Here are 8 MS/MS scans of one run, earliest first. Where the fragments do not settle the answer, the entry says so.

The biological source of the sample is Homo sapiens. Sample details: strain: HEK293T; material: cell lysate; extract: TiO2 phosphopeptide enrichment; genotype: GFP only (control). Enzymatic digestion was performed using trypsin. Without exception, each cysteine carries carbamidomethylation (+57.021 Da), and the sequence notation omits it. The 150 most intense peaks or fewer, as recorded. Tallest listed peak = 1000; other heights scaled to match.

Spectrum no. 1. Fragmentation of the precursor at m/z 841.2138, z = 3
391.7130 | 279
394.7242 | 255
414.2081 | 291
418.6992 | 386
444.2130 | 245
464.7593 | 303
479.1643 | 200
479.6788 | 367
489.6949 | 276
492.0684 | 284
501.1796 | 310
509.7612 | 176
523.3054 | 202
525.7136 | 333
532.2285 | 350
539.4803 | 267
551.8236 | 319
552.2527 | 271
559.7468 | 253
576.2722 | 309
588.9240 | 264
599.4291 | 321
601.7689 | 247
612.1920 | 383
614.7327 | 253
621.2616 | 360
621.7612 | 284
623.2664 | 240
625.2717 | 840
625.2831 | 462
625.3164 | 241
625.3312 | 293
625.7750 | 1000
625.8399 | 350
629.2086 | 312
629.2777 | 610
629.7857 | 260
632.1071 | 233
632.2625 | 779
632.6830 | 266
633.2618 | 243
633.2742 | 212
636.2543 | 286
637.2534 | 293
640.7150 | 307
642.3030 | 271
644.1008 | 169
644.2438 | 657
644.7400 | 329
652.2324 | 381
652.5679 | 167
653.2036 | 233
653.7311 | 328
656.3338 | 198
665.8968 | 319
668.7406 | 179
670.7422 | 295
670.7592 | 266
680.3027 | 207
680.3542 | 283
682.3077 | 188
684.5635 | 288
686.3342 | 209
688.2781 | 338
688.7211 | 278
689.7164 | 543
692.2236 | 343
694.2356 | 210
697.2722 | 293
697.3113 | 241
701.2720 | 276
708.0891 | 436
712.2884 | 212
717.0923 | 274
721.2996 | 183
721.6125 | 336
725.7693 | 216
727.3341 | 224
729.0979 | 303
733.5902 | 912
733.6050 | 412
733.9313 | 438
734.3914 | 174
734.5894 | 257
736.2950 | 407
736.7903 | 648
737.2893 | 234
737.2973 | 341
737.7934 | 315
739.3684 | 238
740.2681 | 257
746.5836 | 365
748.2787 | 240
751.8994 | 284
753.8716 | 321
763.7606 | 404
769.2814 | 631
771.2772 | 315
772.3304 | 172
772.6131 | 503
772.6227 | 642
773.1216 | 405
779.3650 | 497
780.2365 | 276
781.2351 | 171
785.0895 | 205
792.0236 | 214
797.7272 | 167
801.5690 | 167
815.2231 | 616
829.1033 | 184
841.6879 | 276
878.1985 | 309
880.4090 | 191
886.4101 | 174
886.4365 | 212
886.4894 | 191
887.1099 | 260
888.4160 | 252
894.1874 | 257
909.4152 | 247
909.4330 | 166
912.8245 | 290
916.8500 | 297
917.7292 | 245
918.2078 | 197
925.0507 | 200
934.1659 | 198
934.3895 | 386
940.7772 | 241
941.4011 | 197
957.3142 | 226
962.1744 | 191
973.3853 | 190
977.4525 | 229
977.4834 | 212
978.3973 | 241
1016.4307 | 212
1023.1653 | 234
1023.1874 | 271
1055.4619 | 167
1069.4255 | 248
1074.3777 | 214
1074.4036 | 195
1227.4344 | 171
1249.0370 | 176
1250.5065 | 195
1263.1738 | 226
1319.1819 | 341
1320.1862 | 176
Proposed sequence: none found

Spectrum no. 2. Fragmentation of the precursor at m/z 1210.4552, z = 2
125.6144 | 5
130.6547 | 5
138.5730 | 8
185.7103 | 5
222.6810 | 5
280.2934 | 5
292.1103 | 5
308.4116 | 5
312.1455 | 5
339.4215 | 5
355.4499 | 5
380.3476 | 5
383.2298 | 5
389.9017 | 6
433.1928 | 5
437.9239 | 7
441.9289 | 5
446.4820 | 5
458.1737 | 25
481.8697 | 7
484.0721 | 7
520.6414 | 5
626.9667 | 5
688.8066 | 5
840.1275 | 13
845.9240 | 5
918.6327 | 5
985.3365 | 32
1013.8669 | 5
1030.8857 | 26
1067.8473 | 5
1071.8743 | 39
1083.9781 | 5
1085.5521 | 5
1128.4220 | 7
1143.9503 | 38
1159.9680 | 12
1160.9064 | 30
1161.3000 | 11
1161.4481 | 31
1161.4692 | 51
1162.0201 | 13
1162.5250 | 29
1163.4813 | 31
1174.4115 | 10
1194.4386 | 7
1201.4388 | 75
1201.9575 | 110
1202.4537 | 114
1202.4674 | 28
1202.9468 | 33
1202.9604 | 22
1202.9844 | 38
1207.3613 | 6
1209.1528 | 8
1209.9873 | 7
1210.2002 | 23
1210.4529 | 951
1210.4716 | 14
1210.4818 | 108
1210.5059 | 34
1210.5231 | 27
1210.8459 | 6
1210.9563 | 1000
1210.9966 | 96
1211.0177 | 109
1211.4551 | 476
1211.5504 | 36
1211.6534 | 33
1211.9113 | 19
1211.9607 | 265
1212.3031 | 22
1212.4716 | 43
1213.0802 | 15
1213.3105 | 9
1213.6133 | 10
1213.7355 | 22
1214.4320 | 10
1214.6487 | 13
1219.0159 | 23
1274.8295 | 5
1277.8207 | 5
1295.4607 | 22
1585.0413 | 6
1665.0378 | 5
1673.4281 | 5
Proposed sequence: unknown

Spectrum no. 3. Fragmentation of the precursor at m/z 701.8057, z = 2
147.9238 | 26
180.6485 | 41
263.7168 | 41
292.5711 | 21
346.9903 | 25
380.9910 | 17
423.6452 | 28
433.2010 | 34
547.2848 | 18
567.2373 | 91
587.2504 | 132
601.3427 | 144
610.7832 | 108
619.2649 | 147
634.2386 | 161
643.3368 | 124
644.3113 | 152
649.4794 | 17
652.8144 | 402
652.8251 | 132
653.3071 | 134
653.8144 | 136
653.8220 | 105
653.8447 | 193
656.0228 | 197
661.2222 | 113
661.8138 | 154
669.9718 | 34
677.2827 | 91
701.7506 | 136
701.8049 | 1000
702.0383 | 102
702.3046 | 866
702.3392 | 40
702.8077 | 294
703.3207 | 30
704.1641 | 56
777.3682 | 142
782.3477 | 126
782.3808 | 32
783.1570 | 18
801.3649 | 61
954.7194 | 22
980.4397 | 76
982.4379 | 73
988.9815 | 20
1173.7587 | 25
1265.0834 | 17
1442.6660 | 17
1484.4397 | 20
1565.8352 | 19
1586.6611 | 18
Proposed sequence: unassigned

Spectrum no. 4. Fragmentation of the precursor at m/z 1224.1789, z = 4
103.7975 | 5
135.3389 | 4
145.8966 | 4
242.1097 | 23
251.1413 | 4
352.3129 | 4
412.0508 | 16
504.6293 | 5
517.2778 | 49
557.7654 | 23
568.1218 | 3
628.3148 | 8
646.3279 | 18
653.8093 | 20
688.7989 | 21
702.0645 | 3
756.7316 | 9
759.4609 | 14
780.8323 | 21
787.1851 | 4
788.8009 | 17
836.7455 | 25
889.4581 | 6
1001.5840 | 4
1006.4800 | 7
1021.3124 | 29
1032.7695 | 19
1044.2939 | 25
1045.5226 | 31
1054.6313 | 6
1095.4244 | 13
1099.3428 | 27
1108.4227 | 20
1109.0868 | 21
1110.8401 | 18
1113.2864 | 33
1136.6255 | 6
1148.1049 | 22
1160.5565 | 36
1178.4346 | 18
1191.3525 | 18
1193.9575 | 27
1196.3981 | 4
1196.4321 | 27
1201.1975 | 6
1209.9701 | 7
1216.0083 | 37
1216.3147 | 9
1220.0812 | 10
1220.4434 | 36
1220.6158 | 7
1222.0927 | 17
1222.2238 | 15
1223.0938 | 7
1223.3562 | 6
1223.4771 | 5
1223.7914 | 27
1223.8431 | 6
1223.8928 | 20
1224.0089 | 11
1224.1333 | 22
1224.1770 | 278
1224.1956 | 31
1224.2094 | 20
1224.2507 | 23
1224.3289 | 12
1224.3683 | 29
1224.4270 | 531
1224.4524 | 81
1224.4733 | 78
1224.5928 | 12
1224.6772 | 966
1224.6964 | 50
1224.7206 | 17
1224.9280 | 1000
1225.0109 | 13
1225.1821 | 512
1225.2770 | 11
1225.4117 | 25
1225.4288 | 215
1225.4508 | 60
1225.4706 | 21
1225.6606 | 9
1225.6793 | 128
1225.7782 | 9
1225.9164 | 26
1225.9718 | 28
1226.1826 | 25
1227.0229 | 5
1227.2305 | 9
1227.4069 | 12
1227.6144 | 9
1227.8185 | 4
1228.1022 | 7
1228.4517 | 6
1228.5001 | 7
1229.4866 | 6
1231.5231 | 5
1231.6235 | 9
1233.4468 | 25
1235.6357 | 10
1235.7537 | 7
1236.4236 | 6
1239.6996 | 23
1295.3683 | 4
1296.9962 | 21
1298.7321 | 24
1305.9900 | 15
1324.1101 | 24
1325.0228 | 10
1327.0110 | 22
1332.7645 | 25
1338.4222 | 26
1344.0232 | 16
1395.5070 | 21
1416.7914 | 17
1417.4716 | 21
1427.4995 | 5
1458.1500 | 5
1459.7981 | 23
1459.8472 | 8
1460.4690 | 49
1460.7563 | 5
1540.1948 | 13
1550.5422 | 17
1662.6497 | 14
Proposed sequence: unassigned

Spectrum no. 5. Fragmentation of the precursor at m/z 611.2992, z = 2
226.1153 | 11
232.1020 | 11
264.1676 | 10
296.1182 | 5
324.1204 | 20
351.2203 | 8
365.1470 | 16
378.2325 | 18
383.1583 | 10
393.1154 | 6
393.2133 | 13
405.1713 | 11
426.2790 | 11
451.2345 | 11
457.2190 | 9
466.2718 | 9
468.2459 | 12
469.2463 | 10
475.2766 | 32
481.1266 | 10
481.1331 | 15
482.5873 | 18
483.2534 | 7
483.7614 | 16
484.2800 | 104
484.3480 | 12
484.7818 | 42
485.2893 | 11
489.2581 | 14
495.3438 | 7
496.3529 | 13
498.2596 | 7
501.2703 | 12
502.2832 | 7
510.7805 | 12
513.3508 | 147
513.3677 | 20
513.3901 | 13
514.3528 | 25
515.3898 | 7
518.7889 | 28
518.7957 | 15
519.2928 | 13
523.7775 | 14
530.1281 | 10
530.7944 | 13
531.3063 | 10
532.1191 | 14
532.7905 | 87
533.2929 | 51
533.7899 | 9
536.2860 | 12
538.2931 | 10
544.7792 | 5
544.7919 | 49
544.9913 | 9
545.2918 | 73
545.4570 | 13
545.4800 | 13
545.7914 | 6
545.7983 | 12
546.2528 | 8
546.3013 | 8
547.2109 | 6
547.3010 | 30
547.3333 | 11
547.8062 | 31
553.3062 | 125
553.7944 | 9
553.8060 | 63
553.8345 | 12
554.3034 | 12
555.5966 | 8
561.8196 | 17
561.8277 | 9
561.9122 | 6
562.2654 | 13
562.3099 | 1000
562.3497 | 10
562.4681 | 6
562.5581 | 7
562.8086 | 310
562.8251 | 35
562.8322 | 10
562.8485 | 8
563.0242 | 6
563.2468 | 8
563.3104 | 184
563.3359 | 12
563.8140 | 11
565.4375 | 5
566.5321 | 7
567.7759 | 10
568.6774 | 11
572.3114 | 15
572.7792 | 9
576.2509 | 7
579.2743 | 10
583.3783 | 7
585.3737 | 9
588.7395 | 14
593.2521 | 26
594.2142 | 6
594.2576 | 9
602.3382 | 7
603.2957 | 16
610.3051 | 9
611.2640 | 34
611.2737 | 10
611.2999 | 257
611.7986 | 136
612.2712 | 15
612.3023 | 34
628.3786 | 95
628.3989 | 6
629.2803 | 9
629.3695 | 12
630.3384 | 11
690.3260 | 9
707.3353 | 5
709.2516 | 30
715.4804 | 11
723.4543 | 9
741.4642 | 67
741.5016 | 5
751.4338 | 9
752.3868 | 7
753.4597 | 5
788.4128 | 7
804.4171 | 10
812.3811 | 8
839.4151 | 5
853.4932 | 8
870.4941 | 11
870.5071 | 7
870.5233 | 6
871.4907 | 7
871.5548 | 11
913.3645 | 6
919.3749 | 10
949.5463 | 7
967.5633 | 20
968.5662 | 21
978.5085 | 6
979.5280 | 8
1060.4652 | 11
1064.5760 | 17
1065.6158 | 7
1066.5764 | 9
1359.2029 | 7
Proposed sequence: none found

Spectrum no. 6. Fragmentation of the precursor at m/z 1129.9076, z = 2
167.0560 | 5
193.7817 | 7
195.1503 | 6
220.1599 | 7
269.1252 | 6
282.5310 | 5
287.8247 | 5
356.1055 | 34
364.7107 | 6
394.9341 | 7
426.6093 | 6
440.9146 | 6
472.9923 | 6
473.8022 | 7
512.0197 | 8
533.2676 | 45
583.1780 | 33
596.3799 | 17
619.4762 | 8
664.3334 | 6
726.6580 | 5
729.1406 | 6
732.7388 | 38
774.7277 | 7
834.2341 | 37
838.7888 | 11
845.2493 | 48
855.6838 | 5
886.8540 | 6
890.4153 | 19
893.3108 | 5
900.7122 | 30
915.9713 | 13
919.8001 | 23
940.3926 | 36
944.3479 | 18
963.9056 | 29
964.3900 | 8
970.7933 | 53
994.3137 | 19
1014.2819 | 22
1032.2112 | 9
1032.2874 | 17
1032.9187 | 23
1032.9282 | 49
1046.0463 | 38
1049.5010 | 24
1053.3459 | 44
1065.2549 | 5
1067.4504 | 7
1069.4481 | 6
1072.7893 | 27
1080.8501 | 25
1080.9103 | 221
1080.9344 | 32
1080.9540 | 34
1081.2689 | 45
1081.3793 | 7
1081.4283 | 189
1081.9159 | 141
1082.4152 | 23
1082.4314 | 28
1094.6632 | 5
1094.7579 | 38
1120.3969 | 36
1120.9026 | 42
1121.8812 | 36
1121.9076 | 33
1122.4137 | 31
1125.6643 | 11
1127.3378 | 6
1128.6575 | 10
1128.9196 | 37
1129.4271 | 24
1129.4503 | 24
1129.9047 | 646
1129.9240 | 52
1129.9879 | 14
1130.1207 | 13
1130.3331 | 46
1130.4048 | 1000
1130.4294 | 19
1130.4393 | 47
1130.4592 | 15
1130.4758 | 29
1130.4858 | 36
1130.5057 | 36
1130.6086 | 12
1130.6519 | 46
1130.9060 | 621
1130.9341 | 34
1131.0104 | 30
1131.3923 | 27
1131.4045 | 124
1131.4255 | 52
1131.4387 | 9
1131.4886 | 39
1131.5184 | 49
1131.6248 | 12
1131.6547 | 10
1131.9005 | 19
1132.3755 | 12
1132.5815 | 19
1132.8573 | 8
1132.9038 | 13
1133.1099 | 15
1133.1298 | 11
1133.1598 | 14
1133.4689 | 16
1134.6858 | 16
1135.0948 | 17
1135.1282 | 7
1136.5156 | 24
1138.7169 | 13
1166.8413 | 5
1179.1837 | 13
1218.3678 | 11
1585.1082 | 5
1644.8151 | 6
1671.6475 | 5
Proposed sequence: unidentified

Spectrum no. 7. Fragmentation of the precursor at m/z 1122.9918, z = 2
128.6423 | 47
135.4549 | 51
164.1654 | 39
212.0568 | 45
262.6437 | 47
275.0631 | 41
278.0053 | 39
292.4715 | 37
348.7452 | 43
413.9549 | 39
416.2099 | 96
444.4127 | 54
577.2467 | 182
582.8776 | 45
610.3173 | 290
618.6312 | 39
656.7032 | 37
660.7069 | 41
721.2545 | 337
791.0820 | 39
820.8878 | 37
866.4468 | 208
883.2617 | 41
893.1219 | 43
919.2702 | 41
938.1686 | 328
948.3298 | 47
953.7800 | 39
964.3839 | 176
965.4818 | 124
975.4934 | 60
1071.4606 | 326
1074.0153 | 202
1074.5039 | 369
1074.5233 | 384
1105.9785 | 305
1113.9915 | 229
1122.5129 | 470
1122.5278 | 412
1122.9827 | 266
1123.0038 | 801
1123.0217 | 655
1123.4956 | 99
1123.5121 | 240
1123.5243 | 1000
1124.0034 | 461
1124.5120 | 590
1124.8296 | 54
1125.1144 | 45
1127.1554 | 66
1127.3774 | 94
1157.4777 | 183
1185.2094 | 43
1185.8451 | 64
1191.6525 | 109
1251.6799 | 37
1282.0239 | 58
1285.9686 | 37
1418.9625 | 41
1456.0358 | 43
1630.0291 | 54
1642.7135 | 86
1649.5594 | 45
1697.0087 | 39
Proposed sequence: QLSSSVTGLT[+79.9663]NIEEENCQR, probability 0.20; alternatively QLSSSVT[+79.9663]GLTNIEEENCQR, probability 0.15; alternatively QLSSS[+79.9663]VTGLTNIEEENCQR, probability 0.10
The fragments leave the site open.
Explained peaks, taking the likeliest candidate: 1074.5233 (precursor-98^2 M+1) | 1113.9915 (precursor-18^2) | 1074.0153 (precursor-98^2) | 577.2467 (y4) | 964.3839 (y7) | 416.2099 (b4)

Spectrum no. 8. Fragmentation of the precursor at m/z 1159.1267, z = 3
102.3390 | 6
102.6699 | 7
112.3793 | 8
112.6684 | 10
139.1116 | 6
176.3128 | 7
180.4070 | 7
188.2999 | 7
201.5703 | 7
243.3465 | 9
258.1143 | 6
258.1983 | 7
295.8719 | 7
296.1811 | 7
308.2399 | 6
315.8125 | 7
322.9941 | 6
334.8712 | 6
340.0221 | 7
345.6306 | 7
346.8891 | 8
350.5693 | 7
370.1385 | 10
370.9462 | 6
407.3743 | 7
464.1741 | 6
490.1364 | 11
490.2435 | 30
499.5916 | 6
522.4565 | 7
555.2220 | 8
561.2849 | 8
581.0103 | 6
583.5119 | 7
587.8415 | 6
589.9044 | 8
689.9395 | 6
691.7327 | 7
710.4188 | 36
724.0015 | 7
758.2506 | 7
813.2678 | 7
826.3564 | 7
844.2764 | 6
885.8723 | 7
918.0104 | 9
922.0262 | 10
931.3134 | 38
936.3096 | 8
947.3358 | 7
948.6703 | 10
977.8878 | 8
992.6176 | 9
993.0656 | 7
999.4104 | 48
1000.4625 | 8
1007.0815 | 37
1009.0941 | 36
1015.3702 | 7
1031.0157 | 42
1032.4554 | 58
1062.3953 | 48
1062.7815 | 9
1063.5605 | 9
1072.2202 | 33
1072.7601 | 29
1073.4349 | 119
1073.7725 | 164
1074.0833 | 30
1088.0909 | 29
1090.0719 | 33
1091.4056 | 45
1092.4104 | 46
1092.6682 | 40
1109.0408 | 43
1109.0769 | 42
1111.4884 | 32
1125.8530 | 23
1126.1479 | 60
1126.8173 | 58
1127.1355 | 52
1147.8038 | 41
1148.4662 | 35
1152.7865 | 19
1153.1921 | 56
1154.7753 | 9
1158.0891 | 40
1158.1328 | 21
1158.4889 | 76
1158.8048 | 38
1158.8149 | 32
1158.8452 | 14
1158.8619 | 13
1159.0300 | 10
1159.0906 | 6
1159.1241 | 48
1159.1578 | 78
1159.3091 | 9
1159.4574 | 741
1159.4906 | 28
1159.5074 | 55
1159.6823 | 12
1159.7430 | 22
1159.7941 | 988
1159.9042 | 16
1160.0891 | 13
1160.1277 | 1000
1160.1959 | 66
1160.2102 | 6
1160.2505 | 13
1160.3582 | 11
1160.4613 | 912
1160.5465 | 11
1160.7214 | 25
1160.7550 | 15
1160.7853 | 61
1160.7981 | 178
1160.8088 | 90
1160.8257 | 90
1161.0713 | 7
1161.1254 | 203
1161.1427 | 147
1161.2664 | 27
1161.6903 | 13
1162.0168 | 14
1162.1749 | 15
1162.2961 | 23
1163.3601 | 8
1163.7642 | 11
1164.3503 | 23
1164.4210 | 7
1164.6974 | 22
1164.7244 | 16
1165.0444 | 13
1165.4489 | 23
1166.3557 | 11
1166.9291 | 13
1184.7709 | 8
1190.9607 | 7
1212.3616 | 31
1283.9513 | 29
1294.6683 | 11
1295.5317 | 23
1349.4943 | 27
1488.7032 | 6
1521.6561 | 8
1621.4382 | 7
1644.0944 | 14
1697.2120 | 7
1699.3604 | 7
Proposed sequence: no peptide assigned